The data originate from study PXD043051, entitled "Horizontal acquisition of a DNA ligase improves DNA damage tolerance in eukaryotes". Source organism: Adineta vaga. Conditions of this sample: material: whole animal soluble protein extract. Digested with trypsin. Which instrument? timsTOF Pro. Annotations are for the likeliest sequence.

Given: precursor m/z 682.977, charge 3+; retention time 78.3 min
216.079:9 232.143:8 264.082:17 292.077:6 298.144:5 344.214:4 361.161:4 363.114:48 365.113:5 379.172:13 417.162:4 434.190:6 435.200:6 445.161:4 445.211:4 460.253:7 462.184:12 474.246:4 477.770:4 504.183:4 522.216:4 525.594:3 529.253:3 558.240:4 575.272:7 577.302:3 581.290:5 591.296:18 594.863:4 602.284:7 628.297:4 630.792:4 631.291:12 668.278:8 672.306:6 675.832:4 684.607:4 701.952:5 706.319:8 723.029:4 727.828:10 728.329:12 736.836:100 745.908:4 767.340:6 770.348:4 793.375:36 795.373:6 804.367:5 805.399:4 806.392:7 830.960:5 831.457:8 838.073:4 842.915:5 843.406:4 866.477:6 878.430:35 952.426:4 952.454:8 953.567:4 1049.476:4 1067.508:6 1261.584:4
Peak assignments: y13^2 = 736.836, b3 = 363.114, y14^2 = 793.375, y16^2 = 878.430, y5 = 591.296, a2 = 264.082, b4 = 462.184, y13-17^2 = 728.329, y13-18^2 = 727.828, y8 = 952.454, y6 = 706.319, y2 = 232.143, internal PDGHNF = 668.278, y10^2 = 602.284, b5 = 575.272, y4 = 460.253, a4 = 434.190, b2 = 292.077, y15^2 = 842.915, y11^2 = 630.792, y9-17 = 1049.476, y7 = 805.399
Potential peptides:
1) C[Carbamidomethyl]MAVIPDGHNFVDMLDGR: 99%
Mods: carbamidomethylation on C1 | Formula: C86H135N25O27S3 | Monoisotopic mass: 2045.9121 Da | Share of listed intensity explained: 64% | Bonds covered: 12 of 17 | Protein match: LIM zinc-binding domain-containing protein (EDS130_LOCUS10258, A0A814G7Q0) | Protein positions: 108-125